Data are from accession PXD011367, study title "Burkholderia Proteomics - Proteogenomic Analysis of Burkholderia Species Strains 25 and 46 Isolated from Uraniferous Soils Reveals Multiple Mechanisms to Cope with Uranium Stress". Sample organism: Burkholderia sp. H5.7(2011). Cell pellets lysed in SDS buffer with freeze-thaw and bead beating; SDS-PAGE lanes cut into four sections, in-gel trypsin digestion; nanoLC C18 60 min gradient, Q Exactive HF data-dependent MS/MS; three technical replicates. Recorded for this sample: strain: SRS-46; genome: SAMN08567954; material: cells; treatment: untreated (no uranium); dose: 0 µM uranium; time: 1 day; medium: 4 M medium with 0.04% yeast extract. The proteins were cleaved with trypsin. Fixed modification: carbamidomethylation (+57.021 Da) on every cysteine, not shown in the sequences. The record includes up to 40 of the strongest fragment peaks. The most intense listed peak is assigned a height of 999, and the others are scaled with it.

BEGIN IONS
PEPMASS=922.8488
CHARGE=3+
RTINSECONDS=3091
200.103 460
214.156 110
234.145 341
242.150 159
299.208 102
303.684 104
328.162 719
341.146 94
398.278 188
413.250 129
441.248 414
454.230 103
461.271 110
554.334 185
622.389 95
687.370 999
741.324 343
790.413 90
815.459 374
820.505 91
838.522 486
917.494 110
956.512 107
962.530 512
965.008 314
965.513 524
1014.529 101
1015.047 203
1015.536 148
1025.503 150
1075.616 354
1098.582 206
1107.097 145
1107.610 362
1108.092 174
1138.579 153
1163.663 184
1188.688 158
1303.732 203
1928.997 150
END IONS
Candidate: AQQILGKVPLDNWDILFKPENISK, likely; else AQQILGKVPLDNWDILFKPENLSK, unlikely
Precursor neutral mass: 2765.525 Da
Assignments, taking the likeliest candidate:
- 200.103: b2
- 214.156: int(QI-28)
- 234.145: y2
- 242.150: int(QI)
- 299.208: int(LGK)
- 328.162: b3
- 341.146: int(PEN)
- 398.278: int(LGKV)
- 413.250: a4
- 441.248: b4
- 454.230: int(PENI)
- 461.271: y4
- 554.334: b5
- 687.370: y6
- 741.324: int(PLDNWD)
- 815.459: y7
- 820.505: b8-18
- 838.522: b8
- 956.512: y16-17^2+
- 962.530: y8
- 965.008: y16^2+
- 965.513: y16^2+ isotope
- 1014.529: y17^2+
- 1075.616: y9
- 1098.582: y19-17^2+
- 1107.097: y19^2+
- 1163.663: b11
- 1188.688: y10
- 1303.732: y11
- 1928.997: y16